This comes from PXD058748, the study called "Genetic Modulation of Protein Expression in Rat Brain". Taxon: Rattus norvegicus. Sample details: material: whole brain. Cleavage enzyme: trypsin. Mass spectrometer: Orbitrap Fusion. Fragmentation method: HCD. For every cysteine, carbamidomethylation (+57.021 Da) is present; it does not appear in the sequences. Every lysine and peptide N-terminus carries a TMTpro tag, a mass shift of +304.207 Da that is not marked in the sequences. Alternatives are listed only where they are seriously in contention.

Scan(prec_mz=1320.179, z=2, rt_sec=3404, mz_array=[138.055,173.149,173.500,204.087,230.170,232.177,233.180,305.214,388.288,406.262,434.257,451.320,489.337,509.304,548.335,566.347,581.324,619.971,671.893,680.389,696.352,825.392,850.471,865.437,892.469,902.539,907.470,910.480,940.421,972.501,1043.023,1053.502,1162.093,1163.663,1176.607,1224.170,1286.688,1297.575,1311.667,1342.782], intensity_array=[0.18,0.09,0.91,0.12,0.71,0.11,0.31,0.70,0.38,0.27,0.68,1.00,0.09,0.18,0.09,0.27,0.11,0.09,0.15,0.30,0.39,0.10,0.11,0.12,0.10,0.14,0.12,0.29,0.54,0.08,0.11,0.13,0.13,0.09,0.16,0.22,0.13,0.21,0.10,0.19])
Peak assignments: y1+ +K 451.320, y2+ +D 566.347, y3+ +N 680.389, y5+ +TE 910.480, y6+ +K 1342.782, y9++ +LED 850.471, y11++ +ED 972.501, b1+ +E 434.257, b2+ +F 581.324, b3+ +D 696.352, b4+ +E 825.392, b5+ +D 940.421, b6+ +L 1053.502, b8+ +ED 1297.575, b9++ +K 865.437, y2-H2O+ 548.335, y5-H2O+ 892.469, a1+ 406.262, p-NH3++ 1311.667, tag ion 305.214
Peptide matches:
1. EFDEDLEDKTENDK (99%)
Modifications: only the fixed ones; Cleavages seen: 11 of 13; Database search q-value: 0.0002